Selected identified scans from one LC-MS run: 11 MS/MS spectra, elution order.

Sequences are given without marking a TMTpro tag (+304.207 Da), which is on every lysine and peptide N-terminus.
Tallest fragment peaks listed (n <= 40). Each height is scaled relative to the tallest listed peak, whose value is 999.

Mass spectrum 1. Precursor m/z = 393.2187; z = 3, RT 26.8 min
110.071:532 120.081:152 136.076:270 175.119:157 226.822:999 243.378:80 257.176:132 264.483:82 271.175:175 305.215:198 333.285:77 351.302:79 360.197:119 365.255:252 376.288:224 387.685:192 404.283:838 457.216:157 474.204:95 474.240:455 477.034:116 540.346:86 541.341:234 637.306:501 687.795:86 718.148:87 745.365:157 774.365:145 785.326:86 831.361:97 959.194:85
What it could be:
1. VHYNGQR (prob. 98%)
Precursor neutral mass: 1176.634 Da
Peaks accounted for: 110.071 (immonium H); 136.076 (immonium Y); 175.119 (y1); 271.175 (b2²⁺); 305.215 (whole tag); 360.197 (y3); 376.288 (a1); 387.685 (y6²⁺); 404.283 (b1); 457.216 (y4-NH3); 474.240 (y4); 541.341 (b2); 637.306 (y5); 774.365 (y6)

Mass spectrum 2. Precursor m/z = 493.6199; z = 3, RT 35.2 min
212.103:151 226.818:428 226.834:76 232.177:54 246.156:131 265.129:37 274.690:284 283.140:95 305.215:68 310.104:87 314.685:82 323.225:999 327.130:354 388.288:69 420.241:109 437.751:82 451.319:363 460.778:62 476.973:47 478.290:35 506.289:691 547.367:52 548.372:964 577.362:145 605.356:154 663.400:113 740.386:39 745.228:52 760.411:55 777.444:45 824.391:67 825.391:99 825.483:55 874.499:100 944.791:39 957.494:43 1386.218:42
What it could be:
1. NSVPNDPK (prob. 99%)
Precursor neutral mass: 1477.838 Da
Peaks accounted for: 212.103 (internal PN); 274.690 (y2²⁺); 305.215 (whole tag); 327.130 (internal PND); 437.751 (y5²⁺); 451.319 (y1); 478.290 (a2); 506.289 (b2); 548.372 (y2); 577.362 (a3); 605.356 (b3); 663.400 (y3); 760.411 (y4-NH3); 777.444 (y4); 874.499 (y5)

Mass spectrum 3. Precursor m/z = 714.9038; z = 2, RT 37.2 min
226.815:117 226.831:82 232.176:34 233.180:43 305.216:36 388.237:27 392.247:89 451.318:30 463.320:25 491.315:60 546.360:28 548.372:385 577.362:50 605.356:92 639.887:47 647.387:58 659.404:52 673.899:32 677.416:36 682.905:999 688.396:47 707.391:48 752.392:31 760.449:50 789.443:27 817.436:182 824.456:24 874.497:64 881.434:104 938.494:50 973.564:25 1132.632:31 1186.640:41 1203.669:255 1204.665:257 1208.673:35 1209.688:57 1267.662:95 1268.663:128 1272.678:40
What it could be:
1. SVNM(ox)EPK (prob. 99%)
Precursor neutral mass: 1427.793 Da
Peaks accounted for: 305.216 (whole tag); 392.247 (b1); 451.318 (y1); 463.320 (a2); 491.315 (b2); 548.372 (y2); 577.362 (a3); 605.356 (b3); 659.404 (y3-H2O); 677.416 (y3); 682.905 (parent-CH4SO²⁺); 688.396 (b4-CH4SO); 752.392 (b4); 760.449 (y4-CH4SO); 817.436 (b5-CH4SO); 824.456 (y4); 874.497 (y5-CH4SO); 881.434 (b5); 938.494 (y5); 973.564 (y6-CH4SO)

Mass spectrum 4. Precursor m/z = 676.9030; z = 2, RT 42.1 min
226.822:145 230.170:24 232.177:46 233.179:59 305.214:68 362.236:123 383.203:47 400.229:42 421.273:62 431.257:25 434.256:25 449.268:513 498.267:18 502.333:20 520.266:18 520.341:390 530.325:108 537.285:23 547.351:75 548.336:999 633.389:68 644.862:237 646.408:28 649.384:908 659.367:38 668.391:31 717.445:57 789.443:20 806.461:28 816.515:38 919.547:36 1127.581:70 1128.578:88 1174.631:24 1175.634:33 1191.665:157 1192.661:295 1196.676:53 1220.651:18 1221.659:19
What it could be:
1. EIVAVHPQR (prob. 90%)
Precursor neutral mass: 1351.791 Da
Peaks accounted for: 305.214 (whole tag); 383.203 (y3-NH3); 400.229 (y3); 434.256 (b1); 520.266 (y4-NH3); 537.285 (y4); 646.408 (b3); 668.391 (parent-NH3²⁺); 717.445 (b4); 806.461 (y7); 816.515 (b5); 919.547 (y8)

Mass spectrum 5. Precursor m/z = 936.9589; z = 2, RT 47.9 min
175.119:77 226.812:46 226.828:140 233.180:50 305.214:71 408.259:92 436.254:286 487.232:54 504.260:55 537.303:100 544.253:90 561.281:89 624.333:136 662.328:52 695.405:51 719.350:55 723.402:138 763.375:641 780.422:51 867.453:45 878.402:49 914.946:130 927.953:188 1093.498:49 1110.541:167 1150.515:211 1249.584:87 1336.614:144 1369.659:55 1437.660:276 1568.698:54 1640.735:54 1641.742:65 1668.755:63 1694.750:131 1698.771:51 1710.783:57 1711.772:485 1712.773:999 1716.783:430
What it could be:
1. MTSVGSQDTTGPMTR (prob. 99%)
Precursor neutral mass: 1871.903 Da
Peaks accounted for: 175.119 (y1); 305.214 (whole tag); 408.259 (a1); 436.254 (b1); 487.232 (y4-NH3); 504.260 (y4); 537.303 (b2); 544.253 (y5-NH3); 561.281 (y5); 624.333 (b3); 662.328 (y6); 695.405 (a4); 723.402 (b4); 763.375 (y7); 780.422 (b5); 867.453 (b6); 878.402 (y8); 927.953 (parent-H2O²⁺); 1093.498 (y10); 1110.541 (b8); 1150.515 (y11); 1249.584 (y12); 1336.614 (y13); 1369.659 (b11); 1437.660 (y14)

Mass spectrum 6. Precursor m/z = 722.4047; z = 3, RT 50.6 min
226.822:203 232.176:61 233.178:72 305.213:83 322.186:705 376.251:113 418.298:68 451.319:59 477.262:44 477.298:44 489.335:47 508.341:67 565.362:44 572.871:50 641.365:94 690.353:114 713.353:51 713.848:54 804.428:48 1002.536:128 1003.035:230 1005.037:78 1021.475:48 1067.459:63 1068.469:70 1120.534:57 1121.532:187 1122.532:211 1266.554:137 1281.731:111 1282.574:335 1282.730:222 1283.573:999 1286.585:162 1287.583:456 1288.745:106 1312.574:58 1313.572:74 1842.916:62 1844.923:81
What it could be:
1. GDEVSNDKFGGK (prob. 90%)
Precursor neutral mass: 2164.192 Da
Peaks accounted for: 305.213 (whole tag); 451.319 (y1); 477.262 (b2); 508.341 (y2); 565.362 (y3); 572.871 (y5²⁺); 1021.475 (b7)

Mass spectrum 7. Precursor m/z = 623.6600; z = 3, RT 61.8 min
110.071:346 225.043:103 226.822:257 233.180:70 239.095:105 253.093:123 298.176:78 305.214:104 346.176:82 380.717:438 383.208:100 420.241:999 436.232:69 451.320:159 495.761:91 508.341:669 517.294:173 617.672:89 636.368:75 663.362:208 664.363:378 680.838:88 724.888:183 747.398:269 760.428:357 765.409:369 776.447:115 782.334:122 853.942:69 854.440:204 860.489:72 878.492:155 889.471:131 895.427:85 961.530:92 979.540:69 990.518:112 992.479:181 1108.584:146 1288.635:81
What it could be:
1. VDSGLTPLNSYENR (prob. 90%)
Precursor neutral mass: 1867.958 Da
Peaks accounted for: 305.214 (whole tag); 663.362 (b4); 776.447 (b5); 895.427 (y7); 992.479 (y8)
Probably mixed in: DPFTLTEHDGK (3+, m/z 623.34): 451.320 (y1); 508.341 (y2); 517.294 (b2); 664.363 (b3); 760.428 (y4); 765.409 (b4); 878.492 (b5); 889.471 (y5); 979.540 (b6); 990.518 (y6); 1108.584 (b7)

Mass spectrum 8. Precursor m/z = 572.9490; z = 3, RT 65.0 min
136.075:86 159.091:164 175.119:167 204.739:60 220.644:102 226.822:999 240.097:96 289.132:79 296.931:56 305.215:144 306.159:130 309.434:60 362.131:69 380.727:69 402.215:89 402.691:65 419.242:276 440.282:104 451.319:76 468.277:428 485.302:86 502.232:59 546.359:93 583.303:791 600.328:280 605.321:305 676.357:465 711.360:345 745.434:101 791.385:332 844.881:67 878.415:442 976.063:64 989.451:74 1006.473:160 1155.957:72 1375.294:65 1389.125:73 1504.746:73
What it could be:
1. YDQQSDAWIMR (prob. 99%)
Precursor neutral mass: 1715.825 Da
Peaks accounted for: 136.075 (immonium Y); 159.091 (immonium W); 175.119 (y1); 289.132 (y2-NH3); 305.215 (whole tag); 306.159 (y2); 402.215 (y3-NH3); 419.242 (y3); 440.282 (a1); 468.277 (b1); 583.303 (b2); 605.321 (y4); 676.357 (y5); 711.360 (b3); 791.385 (y6); 878.415 (y7); 989.451 (y8-NH3); 1006.473 (y8)

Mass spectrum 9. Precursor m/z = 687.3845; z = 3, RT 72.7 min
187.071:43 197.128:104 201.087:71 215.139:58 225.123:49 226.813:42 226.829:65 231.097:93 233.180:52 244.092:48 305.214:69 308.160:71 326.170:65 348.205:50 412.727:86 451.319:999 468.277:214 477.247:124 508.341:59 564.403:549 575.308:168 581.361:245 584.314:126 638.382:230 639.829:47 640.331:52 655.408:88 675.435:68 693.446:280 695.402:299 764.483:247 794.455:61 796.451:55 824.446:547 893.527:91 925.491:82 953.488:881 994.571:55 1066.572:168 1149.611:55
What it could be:
1. YLGGEELTEAEIK (prob. 99%)
Precursor neutral mass: 2059.132 Da
Peaks accounted for: 187.071 (internal GE); 197.128 (internal LT-H2O); 201.087 (internal EA); 215.139 (internal LT); 231.097 (internal TE); 244.092 (internal GGE); 305.214 (whole tag); 451.319 (y1); 468.277 (b1); 564.403 (y2); 581.361 (b2); 638.382 (b3); 675.435 (y3-H2O); 693.446 (y3); 695.402 (b4); 764.483 (y4); 796.451 (a5); 824.446 (b5); 893.527 (y5); 925.491 (a6); 953.488 (b6); 994.571 (y6); 1066.572 (b7); 1149.611 (b8-H2O)

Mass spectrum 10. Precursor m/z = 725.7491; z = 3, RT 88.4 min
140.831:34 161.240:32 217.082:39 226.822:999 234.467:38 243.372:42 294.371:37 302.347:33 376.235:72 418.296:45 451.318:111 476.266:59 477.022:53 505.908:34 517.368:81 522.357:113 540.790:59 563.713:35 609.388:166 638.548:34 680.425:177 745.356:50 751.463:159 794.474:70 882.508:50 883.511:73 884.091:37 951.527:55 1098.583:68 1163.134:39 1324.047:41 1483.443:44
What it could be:
1. IVYAMSELGLNASAK (prob. 99%)
Precursor neutral mass: 2174.225 Da
Peaks accounted for: 418.296 (b1); 451.318 (y1); 517.368 (b2); 522.357 (y2); 609.388 (y3); 680.425 (b3); 751.463 (b4); 794.474 (y5); 882.508 (b5); 951.527 (b6-H2O); 1098.583 (b7)

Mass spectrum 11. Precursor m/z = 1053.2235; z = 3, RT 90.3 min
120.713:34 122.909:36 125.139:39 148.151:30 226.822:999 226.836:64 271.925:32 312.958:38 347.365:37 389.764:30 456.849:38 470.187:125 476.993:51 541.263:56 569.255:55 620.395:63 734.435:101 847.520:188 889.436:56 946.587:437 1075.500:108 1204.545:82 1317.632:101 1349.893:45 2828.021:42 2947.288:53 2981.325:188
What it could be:
1. TTINLVPENEVLNVLEGEDAETNALR (prob. 90%)
Precursor neutral mass: 3156.649 Da
Peaks accounted for: 470.187 (internal PENE); 569.255 (internal PENEV); 620.395 (b3); 734.435 (b4); 847.520 (b5); 889.436 (y8); 946.587 (b6); 1075.500 (y10); 1204.545 (y11); 1317.632 (y12)

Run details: Protease used: trypsin. Measurements were performed with Orbitrap Fusion Lumos as the instrument.